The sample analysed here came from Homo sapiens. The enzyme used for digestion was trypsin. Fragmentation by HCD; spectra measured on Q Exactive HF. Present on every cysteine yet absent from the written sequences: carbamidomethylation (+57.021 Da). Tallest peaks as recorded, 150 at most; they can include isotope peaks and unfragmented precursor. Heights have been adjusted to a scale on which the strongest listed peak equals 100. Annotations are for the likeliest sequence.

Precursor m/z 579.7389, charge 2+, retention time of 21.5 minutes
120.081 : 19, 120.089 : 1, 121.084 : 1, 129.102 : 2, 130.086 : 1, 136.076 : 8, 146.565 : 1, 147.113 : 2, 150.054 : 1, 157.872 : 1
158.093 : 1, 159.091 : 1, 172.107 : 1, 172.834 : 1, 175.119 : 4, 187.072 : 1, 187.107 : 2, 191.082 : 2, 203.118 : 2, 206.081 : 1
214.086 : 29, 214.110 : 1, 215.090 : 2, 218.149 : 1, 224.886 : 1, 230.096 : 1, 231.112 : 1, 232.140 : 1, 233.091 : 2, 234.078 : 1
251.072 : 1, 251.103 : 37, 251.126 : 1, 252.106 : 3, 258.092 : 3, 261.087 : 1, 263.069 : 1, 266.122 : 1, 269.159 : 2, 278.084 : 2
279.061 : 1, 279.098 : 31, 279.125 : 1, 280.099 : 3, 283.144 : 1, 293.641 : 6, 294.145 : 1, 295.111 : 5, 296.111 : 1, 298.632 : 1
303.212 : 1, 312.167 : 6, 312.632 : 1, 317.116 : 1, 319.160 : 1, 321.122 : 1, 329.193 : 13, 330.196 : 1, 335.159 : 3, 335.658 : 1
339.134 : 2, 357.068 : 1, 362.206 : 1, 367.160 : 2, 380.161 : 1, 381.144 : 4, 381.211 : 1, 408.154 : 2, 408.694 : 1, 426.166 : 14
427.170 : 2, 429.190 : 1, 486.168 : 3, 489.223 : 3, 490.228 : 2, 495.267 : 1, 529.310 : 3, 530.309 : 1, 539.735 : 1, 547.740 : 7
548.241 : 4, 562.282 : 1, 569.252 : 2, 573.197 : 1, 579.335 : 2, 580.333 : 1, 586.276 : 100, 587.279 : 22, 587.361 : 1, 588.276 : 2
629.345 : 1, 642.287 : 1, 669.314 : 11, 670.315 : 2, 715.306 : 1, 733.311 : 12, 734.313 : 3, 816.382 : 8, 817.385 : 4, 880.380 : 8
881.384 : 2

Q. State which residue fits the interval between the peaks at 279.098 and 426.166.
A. Spacing 147.068 -> phenylalanine (F), residue mass 147.068.

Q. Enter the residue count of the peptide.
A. Residues: 9.

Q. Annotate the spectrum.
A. 175.119 (y1); 232.140 (y2); 329.193 (y3); 489.223 (y4); 586.276 (y5); 293.641 (y5 2+); 733.311 (y6); 367.160 (y6 2+); 880.380 (y7); 279.098 (b2); 426.166 (b3); 573.197 (b4); 158.093 (y1-NH3); 312.167 (y3-NH3); 569.252 (y5-NH3); 669.314 (y6-CH4SO); 335.159 (y6-CH4SO 2+); 816.382 (y7-CH4SO); 261.087 (b2-H2O); 408.154 (b3-H2O); 251.103 (a2); 547.740 (precursor-CH4SO 2+); 230.096 (int PC-CO); 258.092 (int PC); 295.111 (int FM(+15.99)); 120.081 (F immonium); 136.076 (Y immonium); 121.084 (F immonium iso1); 252.106 (a2 iso1); 280.099 (b2 iso1); 294.145 (y5 2+ iso1); 330.196 (y3 iso1); 335.658 (y6-CH4SO 2+ iso1); 427.170 (b3 iso1); 490.228 (y4 iso1); 548.241 (precursor-CH4SO 2+ iso1); 587.279 (y5 iso1); 670.315 (y6-CH4SO iso1); 734.313 (y6 iso1); 817.385 (y7-CH4SO iso1); 881.384 (y7 iso1)

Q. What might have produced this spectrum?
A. DYFM(+15.99)PCPGR
Est. probability: 0.99

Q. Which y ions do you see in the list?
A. y1, y2, y3, y4, y5, y6 and y7.